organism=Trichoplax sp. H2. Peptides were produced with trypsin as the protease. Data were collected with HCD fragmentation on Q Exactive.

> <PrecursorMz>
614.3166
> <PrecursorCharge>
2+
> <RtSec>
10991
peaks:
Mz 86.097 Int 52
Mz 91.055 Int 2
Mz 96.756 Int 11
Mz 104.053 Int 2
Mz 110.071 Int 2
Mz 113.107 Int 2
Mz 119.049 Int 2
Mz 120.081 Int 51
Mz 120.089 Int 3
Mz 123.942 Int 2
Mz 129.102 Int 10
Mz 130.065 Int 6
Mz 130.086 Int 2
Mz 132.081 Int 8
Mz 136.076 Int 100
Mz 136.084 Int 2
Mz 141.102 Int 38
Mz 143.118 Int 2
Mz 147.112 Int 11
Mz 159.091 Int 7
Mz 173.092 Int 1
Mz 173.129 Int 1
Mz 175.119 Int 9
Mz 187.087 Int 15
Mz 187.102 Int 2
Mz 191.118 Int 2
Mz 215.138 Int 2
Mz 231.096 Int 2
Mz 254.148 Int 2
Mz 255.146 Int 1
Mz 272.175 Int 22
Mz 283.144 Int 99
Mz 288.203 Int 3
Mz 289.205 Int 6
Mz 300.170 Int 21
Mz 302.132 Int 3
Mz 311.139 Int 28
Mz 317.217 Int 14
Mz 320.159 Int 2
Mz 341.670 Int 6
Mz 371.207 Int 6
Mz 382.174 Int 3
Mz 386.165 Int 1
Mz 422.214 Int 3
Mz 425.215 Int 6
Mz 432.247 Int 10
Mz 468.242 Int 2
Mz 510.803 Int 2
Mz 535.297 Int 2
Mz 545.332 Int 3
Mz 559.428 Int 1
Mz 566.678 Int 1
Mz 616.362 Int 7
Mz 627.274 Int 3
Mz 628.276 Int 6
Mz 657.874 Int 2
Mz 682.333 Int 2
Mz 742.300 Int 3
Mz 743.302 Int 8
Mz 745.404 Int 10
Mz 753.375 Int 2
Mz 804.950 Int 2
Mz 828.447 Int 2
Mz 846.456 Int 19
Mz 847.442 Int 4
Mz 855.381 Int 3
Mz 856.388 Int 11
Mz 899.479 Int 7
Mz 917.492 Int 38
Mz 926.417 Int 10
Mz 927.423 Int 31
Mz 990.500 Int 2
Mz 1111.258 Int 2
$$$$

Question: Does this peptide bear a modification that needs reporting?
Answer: No.

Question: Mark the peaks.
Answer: 147.112 y1 +K, 317.217 y3 +GI, 432.247 y4 +D, 545.332 y5 +I, 616.362 y6 +A, 745.404 y7 +E, 846.456 y8 +T, 917.492 y9 +A, 311.139 b2 +YF, 382.174 b3 +A, 129.102 y1-H2O, 130.086 y1-NH3, 300.170 y6-NH3²⁺, 828.447 y8-H2O, 899.479 y9-H2O, 283.144 a2, 173.092 internal AT, 231.096 internal TE, 302.132 internal ATE, 320.159 internal FAT, 86.097 L/I immonium, 120.081 F immonium, 136.076 Y immonium

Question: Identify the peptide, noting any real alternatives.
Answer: YFATEAIDGIK [99%]
Another precursor seems to contribute: LWAIDSDSYR, charge 2, m/z 613.30; its peaks: 175.119 y1, 371.207 b3, 425.215 y3, 627.274 y5, 742.300 y6, 855.381 y7, 926.417 y8